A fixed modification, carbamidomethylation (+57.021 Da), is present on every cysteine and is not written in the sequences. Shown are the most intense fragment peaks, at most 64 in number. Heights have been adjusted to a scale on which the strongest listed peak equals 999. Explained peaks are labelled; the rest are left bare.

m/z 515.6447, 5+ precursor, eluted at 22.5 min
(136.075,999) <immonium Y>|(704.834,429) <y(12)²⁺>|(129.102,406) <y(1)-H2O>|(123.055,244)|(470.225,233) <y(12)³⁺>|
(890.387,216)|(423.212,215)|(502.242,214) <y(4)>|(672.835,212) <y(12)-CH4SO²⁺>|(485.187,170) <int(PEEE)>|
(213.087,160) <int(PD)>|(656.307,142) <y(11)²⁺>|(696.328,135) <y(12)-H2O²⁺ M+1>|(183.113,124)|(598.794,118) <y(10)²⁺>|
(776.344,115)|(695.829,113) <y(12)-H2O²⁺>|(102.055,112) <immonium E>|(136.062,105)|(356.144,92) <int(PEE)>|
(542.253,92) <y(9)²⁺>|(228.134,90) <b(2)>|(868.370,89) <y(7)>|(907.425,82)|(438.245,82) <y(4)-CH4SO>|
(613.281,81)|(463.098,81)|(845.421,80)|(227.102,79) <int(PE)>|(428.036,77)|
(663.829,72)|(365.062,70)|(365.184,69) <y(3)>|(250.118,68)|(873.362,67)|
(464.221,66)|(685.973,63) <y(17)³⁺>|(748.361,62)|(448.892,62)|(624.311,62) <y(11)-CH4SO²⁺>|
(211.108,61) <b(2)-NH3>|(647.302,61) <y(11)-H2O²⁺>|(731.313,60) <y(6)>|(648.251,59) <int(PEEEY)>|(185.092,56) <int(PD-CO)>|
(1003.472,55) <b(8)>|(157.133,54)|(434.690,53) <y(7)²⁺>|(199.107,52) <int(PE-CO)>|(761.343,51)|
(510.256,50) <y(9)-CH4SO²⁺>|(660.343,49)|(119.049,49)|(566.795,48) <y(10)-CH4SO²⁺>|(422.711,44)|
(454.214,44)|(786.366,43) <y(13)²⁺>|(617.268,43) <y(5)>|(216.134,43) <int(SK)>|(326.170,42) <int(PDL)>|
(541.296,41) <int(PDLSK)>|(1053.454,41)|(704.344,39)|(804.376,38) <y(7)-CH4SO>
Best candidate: LNYKPEEEYPDLSKHNN(+0.98)HM(+15.99)AK
Conf.: 90%
Lower-ranked matches: LNYKPEEEYPDLSKHN(+0.98)NHM(+15.99)AK 5%
The doubt is over which residue is modified.
Molecular formula: C112H168N30O38S; Monoisotopic mass: 2573.1857 Da; Error: +0.6 ppm; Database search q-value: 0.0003; Protein match: Creatine kinase M-type (CKM, P06732); Species: Homo sapiens; Observed mass: 2573.187 Da

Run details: Sample origin: Homo sapiens. Conditions of this sample: material: right atrium biopsy; clinical group: mitral valve regurgitation; fraction: 3. The digestion used trypsin. The mass spectrometer used was Q Exactive, with HCD as the fragmentation method.